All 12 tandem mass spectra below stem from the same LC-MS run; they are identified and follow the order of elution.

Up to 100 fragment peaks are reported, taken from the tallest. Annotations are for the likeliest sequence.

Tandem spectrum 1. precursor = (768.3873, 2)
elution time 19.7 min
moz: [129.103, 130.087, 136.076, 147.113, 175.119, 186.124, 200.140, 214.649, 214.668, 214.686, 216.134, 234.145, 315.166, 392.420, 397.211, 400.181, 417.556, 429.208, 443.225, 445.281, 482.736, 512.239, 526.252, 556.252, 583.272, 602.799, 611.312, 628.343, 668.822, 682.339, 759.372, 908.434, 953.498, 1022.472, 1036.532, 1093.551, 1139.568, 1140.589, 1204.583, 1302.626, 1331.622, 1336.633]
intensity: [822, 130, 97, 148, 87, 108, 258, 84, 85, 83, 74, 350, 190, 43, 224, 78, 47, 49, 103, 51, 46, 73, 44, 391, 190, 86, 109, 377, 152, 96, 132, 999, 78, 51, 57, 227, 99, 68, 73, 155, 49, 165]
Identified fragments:
129.10,y1-H2O
130.09,y1-NH3
136.08,immonium Y
147.11,y1
186.12,int(GK)
200.14,b2
216.13,y2-H2O
234.15,y2
315.17,b3
397.21,y3
429.21,int(KDQG)
443.23,b4
526.25,y4
583.27,y5
602.80,y11-NH3^2
611.31,y11^2
628.34,b6
668.82,y12^2
682.34,y6
908.43,y8
953.50,b9
1036.53,y9
1093.55,y10
1139.57,b11
1204.58,y11-NH3
1302.63,b12
1336.63,y12
Best candidate: AKDQGKPEVGEYSK [99%]

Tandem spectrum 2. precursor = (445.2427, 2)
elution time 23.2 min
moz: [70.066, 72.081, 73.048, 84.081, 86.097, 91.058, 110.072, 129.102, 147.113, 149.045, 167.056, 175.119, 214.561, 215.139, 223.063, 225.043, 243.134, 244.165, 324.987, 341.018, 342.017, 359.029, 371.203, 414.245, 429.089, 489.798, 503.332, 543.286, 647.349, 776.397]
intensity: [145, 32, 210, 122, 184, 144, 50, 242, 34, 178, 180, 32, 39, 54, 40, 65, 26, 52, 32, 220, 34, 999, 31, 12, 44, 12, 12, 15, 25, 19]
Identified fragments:
84.08,immonium K-NH3
86.10,immonium L/I
110.07,immonium H
129.10,y1-H2O
147.11,y1
215.14,a2
243.13,b2
371.20,y3
647.35,y5
776.40,y6
Best candidate: IEYIHSK [90%]

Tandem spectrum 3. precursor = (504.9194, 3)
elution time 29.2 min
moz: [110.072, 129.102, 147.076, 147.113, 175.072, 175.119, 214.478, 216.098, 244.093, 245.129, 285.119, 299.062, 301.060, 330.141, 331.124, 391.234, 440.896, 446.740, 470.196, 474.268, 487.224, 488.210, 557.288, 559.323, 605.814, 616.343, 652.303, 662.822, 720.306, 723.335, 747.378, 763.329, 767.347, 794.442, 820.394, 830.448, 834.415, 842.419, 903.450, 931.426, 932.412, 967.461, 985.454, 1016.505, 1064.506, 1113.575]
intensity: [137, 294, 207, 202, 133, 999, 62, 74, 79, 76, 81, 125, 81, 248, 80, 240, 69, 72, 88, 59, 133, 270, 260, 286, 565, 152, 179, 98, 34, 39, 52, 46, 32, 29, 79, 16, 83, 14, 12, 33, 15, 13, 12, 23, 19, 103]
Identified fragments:
129.10,y1-H2O
147.08,a2
147.11,y1
175.07,b2
285.12,b3-H2O
391.23,y3
557.29,y10^2
559.32,y5
605.81,y11^2
652.30,int(PPADRD)
830.45,y7
1113.58,y10
Best candidate: SSQPPADRDPAPFK [99%]

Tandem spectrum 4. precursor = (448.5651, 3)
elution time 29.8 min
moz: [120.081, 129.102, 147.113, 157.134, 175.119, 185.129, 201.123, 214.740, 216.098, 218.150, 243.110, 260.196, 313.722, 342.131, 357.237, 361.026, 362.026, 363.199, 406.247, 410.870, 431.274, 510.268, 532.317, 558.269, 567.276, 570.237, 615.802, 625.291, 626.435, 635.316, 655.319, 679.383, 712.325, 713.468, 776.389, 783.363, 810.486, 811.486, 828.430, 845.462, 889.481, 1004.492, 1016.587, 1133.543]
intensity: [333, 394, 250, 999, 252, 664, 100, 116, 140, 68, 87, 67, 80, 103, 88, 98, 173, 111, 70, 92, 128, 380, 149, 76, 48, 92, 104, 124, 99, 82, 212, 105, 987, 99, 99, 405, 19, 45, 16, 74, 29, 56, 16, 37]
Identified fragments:
129.10,y1-H2O
147.11,y1
410.87,y11^3
431.27,y4
532.32,y5
558.27,y10-H2O^2
567.28,y10^2
615.80,y11^2
776.39,y7
889.48,y8
1004.49,y9
1133.54,y10
Best candidate: IPEDLDETAGRK [90%]

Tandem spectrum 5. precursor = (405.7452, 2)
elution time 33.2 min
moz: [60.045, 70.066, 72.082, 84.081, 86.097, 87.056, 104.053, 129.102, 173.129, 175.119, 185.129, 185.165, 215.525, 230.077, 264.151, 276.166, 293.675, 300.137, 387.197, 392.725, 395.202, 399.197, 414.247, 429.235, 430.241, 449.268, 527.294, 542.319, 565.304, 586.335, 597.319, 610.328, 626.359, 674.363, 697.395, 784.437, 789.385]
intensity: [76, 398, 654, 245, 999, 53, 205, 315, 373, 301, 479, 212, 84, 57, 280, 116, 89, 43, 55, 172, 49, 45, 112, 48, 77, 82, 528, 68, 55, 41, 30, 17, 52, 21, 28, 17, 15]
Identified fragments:
60.05,immonium S
70.07,immonium P
72.08,immonium V
86.10,immonium L/I
175.12,y1
185.13,b2
264.15,y5^2
430.24,y4
527.29,y5
626.36,y6
697.40,y7
Best candidate: LAVPASPR [99%]

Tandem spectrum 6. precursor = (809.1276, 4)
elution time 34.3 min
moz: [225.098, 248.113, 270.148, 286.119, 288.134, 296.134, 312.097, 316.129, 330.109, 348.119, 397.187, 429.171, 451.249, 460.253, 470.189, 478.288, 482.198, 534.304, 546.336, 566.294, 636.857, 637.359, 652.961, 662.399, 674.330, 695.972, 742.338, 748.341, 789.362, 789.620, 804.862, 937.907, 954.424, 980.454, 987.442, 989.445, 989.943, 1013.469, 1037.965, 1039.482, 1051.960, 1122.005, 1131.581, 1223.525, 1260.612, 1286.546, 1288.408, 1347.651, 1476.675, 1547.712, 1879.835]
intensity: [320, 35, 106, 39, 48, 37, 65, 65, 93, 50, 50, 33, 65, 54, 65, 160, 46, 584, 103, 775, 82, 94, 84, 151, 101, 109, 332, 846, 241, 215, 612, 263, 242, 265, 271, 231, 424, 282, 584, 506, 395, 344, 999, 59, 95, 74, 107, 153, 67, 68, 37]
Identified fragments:
225.10,b2
296.13,b3
451.25,y7-H2O^2
460.25,y7^2
470.19,int(PDEQ)
482.20,b5
534.30,y4
566.29,y9^2
662.40,y5
674.33,y11^2
742.34,b14-NH3^2
804.86,p-NH3^4
987.44,b18^2
1051.96,b19^2
1131.58,y9
1260.61,y10
1286.55,b23^2
1347.65,y11
1476.68,y12
1547.71,y13
Best candidate: HSAGEEGQRKESGFWAESEPDEQKPYVR [90%]

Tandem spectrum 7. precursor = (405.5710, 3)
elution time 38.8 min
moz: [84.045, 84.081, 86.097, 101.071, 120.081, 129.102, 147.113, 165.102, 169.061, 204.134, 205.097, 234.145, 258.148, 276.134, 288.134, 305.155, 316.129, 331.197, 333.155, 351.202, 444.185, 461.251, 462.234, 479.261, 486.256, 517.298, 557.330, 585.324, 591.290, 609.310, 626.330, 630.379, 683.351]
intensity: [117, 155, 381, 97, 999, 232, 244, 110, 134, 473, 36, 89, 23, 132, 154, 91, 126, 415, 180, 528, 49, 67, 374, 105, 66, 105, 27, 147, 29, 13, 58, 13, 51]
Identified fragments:
84.05,immonium E-H2O
84.08,immonium K-NH3
86.10,immonium L/I
129.10,y1-H2O
147.11,y1
234.15,y2
258.15,b2
331.20,y3
486.26,b4
517.30,y5
557.33,a5
585.32,b5
630.38,y6
Best candidate: KEIDVISVPSK [99%]

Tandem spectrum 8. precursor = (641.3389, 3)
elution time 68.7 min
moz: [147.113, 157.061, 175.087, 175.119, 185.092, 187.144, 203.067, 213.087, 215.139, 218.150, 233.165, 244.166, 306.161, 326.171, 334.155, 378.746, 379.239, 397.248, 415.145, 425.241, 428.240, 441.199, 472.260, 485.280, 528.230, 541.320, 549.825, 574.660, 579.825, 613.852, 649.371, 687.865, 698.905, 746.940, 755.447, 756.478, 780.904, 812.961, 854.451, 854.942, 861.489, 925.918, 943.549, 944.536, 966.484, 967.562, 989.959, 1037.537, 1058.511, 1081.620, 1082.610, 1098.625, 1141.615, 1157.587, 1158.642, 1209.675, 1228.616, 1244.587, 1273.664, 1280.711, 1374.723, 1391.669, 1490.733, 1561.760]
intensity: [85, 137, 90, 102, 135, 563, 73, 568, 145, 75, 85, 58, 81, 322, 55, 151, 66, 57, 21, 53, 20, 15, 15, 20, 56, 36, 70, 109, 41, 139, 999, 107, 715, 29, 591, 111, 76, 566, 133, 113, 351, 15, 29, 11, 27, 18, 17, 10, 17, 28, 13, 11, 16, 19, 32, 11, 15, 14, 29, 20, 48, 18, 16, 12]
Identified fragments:
147.11,y1
187.14,a2
215.14,b2
218.15,y2
579.83,y10^2
687.87,y12^2
780.90,y13^2
943.55,y8
1141.62,y10-NH3
1158.64,y10
1273.66,y11
1374.72,y12
Best candidate: TIFWTDSQLDRIEVAK [99%]

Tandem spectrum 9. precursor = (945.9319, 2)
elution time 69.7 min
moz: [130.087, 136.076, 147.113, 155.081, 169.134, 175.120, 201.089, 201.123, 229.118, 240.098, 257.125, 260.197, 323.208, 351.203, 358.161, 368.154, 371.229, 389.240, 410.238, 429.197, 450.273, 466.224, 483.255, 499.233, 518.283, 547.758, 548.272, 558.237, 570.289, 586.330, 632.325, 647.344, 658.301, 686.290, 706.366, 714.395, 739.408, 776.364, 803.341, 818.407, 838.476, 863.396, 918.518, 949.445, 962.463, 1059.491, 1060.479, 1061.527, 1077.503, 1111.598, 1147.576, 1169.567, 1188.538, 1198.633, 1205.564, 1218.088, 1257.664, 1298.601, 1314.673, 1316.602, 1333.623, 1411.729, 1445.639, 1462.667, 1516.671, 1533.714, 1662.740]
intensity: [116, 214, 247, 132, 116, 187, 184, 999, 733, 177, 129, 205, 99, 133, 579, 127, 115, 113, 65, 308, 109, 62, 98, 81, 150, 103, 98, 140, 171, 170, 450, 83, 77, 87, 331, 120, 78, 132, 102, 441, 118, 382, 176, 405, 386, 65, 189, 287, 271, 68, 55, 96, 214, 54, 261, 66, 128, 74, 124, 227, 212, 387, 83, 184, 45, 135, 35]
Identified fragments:
130.09,y1-NH3
147.11,y1
201.12,a2
229.12,b2
257.13,int(QQ)
260.20,y2
358.16,b3
371.23,y3-H2O
389.24,y3
429.20,b4
466.22,y7-H2O^2
518.28,y4
558.24,b5
632.33,y5
818.41,y6
949.45,y7
1059.49,y8-H2O
1060.48,y8-NH3
1077.50,y8
1188.54,y9-NH3
1205.56,y9
1316.60,y10-NH3
1333.62,y10
1445.64,y11-NH3
1462.67,y11
1516.67,y12-NH3
1533.71,y12
1662.74,y13
Best candidate: DLEAEQQQMWNEELK [99%]
Further peaks fit a co-eluting peptide: LVNTLNTVPSLGQSPGPVVVSNNSSAQR, 3+, precursor 945.84. Ions: y1 175.12, y7 776.36, y8 863.40, y9 962.46, y10 1061.53, y13 1314.67, y14 1411.73

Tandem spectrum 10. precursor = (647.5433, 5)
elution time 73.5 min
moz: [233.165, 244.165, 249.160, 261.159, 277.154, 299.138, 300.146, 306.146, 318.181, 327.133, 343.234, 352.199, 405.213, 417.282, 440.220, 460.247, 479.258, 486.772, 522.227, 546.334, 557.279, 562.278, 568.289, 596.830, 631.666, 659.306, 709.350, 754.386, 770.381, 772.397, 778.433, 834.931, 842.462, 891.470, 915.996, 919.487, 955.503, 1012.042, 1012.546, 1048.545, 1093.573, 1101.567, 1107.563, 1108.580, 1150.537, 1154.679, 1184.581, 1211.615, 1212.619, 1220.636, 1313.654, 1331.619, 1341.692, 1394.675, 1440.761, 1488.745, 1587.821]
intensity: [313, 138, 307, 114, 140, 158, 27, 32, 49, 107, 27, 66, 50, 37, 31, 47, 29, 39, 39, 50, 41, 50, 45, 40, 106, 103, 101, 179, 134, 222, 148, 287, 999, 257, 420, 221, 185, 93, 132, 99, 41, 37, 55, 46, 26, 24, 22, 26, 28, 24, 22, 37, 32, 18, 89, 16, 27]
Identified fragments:
352.20,b3
405.21,int(YLQ)
417.28,y4
440.22,int(LYY)
486.77,y9^2
659.31,b6
754.39,b7-H2O
772.40,b7
834.93,y15^2
891.47,y16^2
955.50,y17^2
1012.04,y18^2
1012.55,y18^2+i
1048.55,b9
1093.57,y19^2
1101.57,y10
1211.62,b10
1212.62,b10+i
1313.65,y12
Best candidate: THLYGSLLYYLQIAQRPDEPDTLEAAKK [90%]

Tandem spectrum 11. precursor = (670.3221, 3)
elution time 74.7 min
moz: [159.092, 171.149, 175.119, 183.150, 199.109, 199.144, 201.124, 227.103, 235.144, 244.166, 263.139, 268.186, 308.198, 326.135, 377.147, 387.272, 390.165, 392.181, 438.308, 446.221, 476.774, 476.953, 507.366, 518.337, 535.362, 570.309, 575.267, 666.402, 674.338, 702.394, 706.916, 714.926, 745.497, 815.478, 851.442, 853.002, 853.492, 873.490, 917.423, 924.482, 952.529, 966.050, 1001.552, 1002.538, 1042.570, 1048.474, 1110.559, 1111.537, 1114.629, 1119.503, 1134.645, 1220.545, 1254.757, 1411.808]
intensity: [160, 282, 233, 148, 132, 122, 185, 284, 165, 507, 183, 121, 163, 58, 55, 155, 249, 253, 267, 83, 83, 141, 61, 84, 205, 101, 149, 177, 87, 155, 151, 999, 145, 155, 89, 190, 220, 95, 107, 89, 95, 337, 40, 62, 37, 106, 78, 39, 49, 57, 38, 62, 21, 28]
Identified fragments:
171.15,a2
199.14,b2
244.17,y2
446.22,y4
575.27,y5
674.34,y6
917.42,y8
1048.47,y9
1119.50,y10
1220.55,y11
Best candidate: VVGGFDTLTAMENVESDPK [99%]

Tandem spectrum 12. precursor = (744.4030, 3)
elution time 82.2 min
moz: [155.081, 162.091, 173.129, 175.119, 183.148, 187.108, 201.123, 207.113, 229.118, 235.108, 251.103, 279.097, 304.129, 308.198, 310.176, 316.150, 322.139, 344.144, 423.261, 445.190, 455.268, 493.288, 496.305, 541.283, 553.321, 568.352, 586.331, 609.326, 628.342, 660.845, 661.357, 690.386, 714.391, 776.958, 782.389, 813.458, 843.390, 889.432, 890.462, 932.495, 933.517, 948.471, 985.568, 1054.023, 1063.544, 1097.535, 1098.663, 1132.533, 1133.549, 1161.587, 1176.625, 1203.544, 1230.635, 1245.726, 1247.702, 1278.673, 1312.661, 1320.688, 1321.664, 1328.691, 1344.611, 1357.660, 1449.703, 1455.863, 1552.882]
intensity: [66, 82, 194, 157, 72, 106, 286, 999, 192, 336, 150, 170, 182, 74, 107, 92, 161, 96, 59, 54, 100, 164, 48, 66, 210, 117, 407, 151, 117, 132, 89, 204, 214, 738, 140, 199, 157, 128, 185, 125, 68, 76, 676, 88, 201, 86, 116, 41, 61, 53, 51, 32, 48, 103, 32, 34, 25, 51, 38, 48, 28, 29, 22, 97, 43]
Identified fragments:
173.13,int(SL-CO)
201.12,int(SL)
207.11,a2
229.12,int(LD)
235.11,b2
304.13,b3-H2O
308.20,int(PPL)
316.15,int(SLD)
322.14,b3
445.19,int(SLDE)
455.27,int(PPLF)
493.29,y9^2
568.35,int(PPLFI)
776.96,y14^2
985.57,y9
1098.66,y10
1133.55,b10
1245.73,y11
1455.86,y13
Best candidate: SFSLDEPPLFIPDNIATVKK [90%]

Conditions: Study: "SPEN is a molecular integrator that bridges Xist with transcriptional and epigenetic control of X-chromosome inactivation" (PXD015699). Species sampled: Mus musculus. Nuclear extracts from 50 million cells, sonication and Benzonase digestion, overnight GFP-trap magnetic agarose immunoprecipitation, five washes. The sample: material: nuclear extract; extract: GFP-trap immunoprecipitate. The proteins were cleaved with trypsin. Fragmentation: HCD; instrument: Q Exactive HF-X.